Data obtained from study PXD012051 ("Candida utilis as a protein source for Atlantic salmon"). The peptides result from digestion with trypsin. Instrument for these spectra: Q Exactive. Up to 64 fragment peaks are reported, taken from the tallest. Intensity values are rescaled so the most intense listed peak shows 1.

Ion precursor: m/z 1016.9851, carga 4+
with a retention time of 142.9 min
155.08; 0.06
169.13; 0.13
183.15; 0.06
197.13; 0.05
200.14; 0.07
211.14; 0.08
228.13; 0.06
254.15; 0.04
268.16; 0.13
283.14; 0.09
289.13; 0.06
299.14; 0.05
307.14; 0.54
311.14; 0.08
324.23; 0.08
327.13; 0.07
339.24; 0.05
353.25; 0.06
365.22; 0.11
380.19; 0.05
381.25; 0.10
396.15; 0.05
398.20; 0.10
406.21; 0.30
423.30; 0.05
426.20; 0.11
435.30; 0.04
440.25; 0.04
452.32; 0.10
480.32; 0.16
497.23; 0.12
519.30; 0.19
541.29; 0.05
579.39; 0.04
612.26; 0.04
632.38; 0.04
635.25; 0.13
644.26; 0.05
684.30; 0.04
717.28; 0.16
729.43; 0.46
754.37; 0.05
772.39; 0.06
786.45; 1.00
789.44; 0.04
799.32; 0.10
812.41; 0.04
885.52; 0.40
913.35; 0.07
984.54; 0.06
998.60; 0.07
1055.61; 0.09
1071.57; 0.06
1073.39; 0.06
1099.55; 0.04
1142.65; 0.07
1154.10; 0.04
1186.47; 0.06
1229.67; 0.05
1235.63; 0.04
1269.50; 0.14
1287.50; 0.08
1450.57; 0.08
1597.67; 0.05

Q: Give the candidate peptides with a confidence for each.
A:
- DGGPVADDADC(+57.02)ITYFYYSAVDPVKDTSSGLVGPLLVC(+57.02)K (confidence 0.99)

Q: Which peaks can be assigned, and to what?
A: 786.45 is y7, 307.14 is y2, 729.43 is y6, 885.52 is y8, 406.21 is y3, 519.30 is y4, 1269.50 is b13-H2O, 268.16 is int. PVA, 169.13 is int. PV-CO, 497.23 is b6, 426.20 is b5, 365.22 is y6^2, 381.25 is int. GPLL, 398.20 is a5, 1055.61 is y10, 283.14 is int. YF-CO, 324.23 is int. PLL, 1287.50 is b13, 211.14 is int. PL, 1450.57 is b14, 311.14 is int. YF, 998.60 is y9, 327.13 is b4, 913.35 is b10, 1142.65 is y11, 1073.39 is b11, 289.13 is y2-H2O, 183.15 is int. PL-CO, 1186.47 is b12, 1071.57 is y21^2, 155.08 is int. GP, 541.29 is int. PVKDT, 1229.67 is y12, 197.13 is int. PV, 423.30 is int. PLLV, 254.15 is int. GPV, 612.26 is b7, 440.25 is int. DPVK, 632.38 is y5

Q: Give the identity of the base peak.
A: m/z 786.45 is identified as y7, representing the last 7 residues (GPLLVCK), charge 1+.

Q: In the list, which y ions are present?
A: y2, y3, y4, y5, y6, y7, y8, y9, y10, y11, y12 and y21.

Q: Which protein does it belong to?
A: ferroxidase (cp, A0A1S3KL83), residues 579 to 616.

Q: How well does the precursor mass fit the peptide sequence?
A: The calculated m/z comes out at 1016.9841, for an error of +1.0 ppm.